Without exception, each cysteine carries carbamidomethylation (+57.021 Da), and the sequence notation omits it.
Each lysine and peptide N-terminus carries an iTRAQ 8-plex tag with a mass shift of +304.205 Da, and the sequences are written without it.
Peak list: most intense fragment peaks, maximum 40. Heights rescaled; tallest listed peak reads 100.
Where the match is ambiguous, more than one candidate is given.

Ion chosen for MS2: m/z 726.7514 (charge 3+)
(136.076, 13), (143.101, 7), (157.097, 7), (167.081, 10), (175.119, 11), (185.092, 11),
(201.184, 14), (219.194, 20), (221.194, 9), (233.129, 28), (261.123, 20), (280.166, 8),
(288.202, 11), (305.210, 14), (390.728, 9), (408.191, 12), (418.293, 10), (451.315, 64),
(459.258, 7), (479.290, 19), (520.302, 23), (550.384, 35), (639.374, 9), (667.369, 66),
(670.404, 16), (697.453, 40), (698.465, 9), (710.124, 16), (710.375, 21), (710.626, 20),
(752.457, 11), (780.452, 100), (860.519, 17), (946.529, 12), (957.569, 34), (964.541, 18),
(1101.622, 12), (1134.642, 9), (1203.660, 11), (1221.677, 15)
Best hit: SQFLPSLGSPYFVK [0.99]
Calculated monoisotopic mass: 2177.2346 Da
Error: -1.0 ppm
Intensity explained: 76%
Bonds covered: 11 of 13
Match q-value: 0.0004
Source protein: Transmembrane protein (PHATRDRAFT_48642, B7G7Z0)
Precursor neutral mass: 2177.232 Da
Residues whose order the peaks leave open: S1-Q2, P5-S6
Assigned peaks:
* 780.452 = b4
* 667.369 = b3
* 451.315 = y1
* 697.453 = y3
* 550.384 = y2
* 957.569 = y5
* 233.129 = int PY-28
* 520.302 = b2
* 261.123 = int PY
* 479.290 = y5^2
* 964.541 = b6
* 860.519 = y4
* 1221.677 = b9
* 305.210 = tag ion
* 136.076 = imm(Y)
* 408.191 = int PYF
* 1101.622 = y7
* 946.529 = b6-18
* 752.457 = a4
* 1203.660 = b9-18
* 185.092 = int PS
* 167.081 = int PS-18
* 1134.642 = b8
* 639.374 = a3
* 157.097 = int PS-28

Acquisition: The sample analysed here came from Phaeodactylum tricornutum. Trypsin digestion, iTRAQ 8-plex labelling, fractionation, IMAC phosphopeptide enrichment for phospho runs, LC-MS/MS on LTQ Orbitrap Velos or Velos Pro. The sample: material: cells. The protease used was trypsin. Measured on LTQ Orbitrap Velos.